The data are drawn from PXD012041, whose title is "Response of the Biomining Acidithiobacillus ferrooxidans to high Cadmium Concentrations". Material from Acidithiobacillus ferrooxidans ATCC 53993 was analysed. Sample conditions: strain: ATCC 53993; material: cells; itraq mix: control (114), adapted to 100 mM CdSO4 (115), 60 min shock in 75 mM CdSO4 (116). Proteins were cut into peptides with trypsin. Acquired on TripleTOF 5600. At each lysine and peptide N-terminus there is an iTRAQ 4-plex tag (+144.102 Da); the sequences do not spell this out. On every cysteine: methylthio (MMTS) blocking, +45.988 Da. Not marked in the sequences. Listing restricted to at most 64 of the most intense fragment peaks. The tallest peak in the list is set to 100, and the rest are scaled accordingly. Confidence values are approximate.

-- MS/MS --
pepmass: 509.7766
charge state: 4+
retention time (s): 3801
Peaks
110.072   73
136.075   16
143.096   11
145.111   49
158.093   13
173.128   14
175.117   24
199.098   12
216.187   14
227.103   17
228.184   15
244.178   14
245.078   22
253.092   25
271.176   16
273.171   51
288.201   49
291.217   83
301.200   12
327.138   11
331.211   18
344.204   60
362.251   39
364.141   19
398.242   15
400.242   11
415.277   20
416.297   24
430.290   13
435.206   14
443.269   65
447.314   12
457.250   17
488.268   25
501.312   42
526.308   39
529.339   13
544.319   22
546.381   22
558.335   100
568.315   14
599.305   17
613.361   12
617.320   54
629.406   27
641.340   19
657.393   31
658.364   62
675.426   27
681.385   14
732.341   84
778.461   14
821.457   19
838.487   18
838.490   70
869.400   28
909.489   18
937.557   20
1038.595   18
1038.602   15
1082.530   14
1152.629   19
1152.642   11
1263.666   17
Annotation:
175.12: y1+ +R
447.31: y2+ +K
546.38: y3+ +V
675.43: y4+ +E
838.49: y5+ +Y
937.56: y6+ +V
1038.60: y7+ +T
1152.64: y8+ +N
641.34: y9++ +E
273.17: b1+ +Q
344.20: b2+ +A
443.27: b3+ +V
544.32: b4+ +T
658.36: b5+ +N
158.09: y1-NH3+
430.29: y2-NH3+
821.46: y5-NH3+
568.32: y8-NH3++
1263.67: y9-H2O+
526.31: b4-H2O+
1082.53: b9-NH3+
415.28: a3+
501.31: int. EVK
136.08: imm Y
Top hit: QAVTNPENTVYEVKR
Posterior probability: 99%
Also possible: nothing close
Mods: only the fixed ones
Chemical formula: C83[13C]6H146N24[15N]2O28
Calculated mass: 2035.0942 Da
Matched intensity: 39%
Bond coverage: 14 of 14
Protein: Chaperone protein DnaK (dnaK, B5ENA3)
Position in protein: 57-71